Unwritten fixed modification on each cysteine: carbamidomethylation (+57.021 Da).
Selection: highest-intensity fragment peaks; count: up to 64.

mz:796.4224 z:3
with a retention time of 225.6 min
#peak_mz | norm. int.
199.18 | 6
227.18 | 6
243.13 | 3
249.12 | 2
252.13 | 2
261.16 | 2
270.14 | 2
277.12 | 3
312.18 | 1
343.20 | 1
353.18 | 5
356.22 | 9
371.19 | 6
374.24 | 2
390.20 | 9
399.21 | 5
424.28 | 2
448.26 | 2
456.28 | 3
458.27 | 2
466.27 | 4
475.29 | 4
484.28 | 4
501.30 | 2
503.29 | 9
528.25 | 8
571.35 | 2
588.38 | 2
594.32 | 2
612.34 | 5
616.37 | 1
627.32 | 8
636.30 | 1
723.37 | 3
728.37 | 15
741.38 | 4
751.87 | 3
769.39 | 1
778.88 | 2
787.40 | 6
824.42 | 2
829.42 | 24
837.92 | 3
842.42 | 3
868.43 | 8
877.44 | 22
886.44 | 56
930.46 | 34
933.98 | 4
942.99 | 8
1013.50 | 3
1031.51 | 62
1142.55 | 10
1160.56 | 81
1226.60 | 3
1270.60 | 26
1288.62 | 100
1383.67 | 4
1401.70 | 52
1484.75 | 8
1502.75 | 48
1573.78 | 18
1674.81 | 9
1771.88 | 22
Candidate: ILEFLPTATLQETTTTVESHR (prob. 0.99)
Mass error: +3.1 ppm; Share of listed intensity explained: 92%; Bonds covered: 18 of 20; Protein match: SAG-related sequence protein SRS22I (TGRH88_031960, A0A7J6K9E7); Protein positions: 85-105; Organism: Toxoplasma gondii
Annotated peaks: 199.18 [a2], 227.18 [b2], 243.13 [internal LE], 249.12 [internal EF-CO], 252.13 [internal PTA-H2O], 261.16 [internal FL], 270.14 [internal PTA], 277.12 [internal EF], 312.18 [y2], 343.20 [internal TLQ], 353.18 [internal LQE-H2O], 356.22 [b3], 371.19 [internal LQE], 390.20 [internal LEF], 399.21 [y3], 475.29 [a4], 484.28 [internal PTATL], 503.29 [b4], 528.25 [y4], 588.38 [a5], 612.34 [internal PTATLQ], 616.37 [b5], 627.32 [y5], 636.30 [y11-NH3^2], 728.37 [y6], 751.87 [y13^2], 778.88 [y14-NH3^2], 787.40 [y14^2], 829.42 [y7], 837.92 [y15^2], 877.44 [y16-H2O^2], 886.44 [y16^2], 930.46 [y8], 933.98 [y17-H2O^2], 942.99 [y17^2], 1013.50 [y9-H2O], 1031.51 [y9], 1142.55 [y10-H2O], 1160.56 [y10], 1270.60 [y11-H2O], 1288.62 [y11], 1401.70 [y12], 1484.75 [y13-H2O], 1502.75 [y13], 1573.78 [y14], 1771.88 [y16]

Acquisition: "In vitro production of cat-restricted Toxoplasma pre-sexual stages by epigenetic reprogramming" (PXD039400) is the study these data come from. Species listed for the study: Homo sapiens and Toxoplasma gondii RH. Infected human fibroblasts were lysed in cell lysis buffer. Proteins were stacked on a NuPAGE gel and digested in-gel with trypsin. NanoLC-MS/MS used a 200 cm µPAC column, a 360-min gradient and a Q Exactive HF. Recorded for this sample: strain: RH AP2XII-1 mAID / AP2XI-2 mAID; material: infected human foreskin fibroblast cells; genotype: AP2XII-1 and AP2XI-2 conditional double knockdown (auxin-inducible degron); treatment: indole-3-acetic acid (AP2 depletion); time: 48 h; medium: DMEM with 10% fetal bovine serum. The proteins were cleaved with trypsin. Spectrometer: Q Exactive HF.